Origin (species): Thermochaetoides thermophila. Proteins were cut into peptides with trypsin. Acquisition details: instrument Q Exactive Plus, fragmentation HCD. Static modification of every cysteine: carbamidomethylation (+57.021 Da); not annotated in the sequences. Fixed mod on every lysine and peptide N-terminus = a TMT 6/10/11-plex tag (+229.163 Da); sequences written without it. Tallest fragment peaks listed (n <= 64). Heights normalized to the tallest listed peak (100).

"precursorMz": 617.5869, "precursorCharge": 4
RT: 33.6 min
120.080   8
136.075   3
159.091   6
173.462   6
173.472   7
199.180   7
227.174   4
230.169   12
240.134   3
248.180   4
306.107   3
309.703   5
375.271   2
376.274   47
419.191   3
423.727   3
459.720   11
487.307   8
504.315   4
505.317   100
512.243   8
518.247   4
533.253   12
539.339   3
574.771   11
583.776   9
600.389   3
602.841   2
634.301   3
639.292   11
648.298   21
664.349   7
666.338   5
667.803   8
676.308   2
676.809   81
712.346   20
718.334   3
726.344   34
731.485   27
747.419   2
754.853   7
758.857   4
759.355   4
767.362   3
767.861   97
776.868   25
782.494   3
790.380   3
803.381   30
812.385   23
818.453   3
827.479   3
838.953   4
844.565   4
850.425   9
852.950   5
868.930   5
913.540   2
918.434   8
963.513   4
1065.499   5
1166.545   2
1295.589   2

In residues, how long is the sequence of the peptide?
18 residues in total.

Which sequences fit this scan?
FMASHDFTEGVTALLIEK (99%)

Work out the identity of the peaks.
120.080: Imm-F | 199.180: int. LL-CO | 227.174: int. LL | 230.169: intact tag | 309.703: y3++ | 376.274: y1 | 459.720: b6++ | 487.307: y2-H2O | 505.317: y2 | 533.253: b7++ | 574.771: b8-H2O++ | 583.776: b8++ | 600.389: y3-H2O | 639.292: b9-H2O++ | 648.298: b9++ | 667.803: b10-H2O++ | 676.809: b10++ | 726.344: b11++ | 731.485: y4 | 767.861: b12-H2O++ | 776.868: b12++ | 803.381: b13-H2O++ | 812.385: b13++ | 844.565: y5 | 868.930: b14++ | 918.434: b6 | 1065.499: b7 | 1166.545: b8 | 1295.589: b9

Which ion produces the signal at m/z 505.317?
That peak, m/z 505.317, is y2: the last 2 residues (EK), charge 1+.

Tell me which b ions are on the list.
b6, b7, b8, b9, b10, b11, b12, b13 and b14.